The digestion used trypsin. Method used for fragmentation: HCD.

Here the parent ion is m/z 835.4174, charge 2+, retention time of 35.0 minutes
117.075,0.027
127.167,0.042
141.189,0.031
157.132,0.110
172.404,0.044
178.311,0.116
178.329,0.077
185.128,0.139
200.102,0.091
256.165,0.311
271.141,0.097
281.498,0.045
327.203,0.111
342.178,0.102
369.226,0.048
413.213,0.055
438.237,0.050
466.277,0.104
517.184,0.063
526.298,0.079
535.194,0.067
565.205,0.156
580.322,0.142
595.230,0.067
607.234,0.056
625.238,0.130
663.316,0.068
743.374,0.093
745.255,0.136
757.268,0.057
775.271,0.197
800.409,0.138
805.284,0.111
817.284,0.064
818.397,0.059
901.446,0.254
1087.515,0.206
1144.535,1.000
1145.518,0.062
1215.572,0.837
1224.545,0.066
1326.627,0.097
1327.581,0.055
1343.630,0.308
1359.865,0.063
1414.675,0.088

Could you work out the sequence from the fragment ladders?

Precursor (2+) at m/z 835.4174: neutral mass 1668.820 Da.

With water plus a proton (19.018) as the starting point, the y ladder from the C-terminus reads:
y? 369.226: +350.208 = an unassigned stretch
y? 466.277: +97.051 = P
y? 580.322: +114.045 = maybe N, or G + G
y? 743.374: +163.052 = Y
y? 800.409: +57.035 = G
y? 901.446: +101.037 = T
y? 1087.515: +186.069 = a gap that could be W, or A + D, or E + G
y? 1144.535: +57.020 = G
y? 1215.572: +71.037 = A
y? 1343.630: +128.058 = Q
y? 1414.675: +71.045 = A
Step from the final y ion to the whole peptide (MH+): 255.15 = a gap that could be R + V

For the b series, read from the N-terminus and start from a proton (1.007):
b2 185.128: +184.121 = a gap that could be A + L/I
b3 256.165: +71.037 = A
b4 327.203: +71.038 = A
b6 526.298: +199.095 = a gap that could be A + Q

Sequence with mass gaps: [gap 184.121]AAQAG[gap 186.069]TGY[gap 114.045]P[gap 350.208].

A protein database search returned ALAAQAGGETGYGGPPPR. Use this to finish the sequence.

AL weighs 184.121, for the gap of 184.121.
GE weighs 186.064, for the gap of 186.069.
GG weighs 114.043, for the gap of 114.045.
PPR weighs 350.207, for the gap of 350.208.
Peptide mass: 1668.822 Da (calculated).

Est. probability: 99%
Peaks accounted for: 1144.535 = y12 | 1215.572 = y13 | 256.165 = b3 | 1343.630 = y14 | 901.446 = y9 | 1087.515 = y11 | 580.322 = y6 | 185.128 = b2 | 800.409 = y8 | 327.203 = b4 | 157.132 = a2 | 466.277 = y4 | 342.178 = int(AAQA) | 271.141 = int(AAQ) | 743.374 = y7 | 200.102 = int(AQ) | 1414.675 = y15 | 526.298 = b6 | 663.316 = y14-18^2 | 438.237 = b5-17 | 369.226 = y3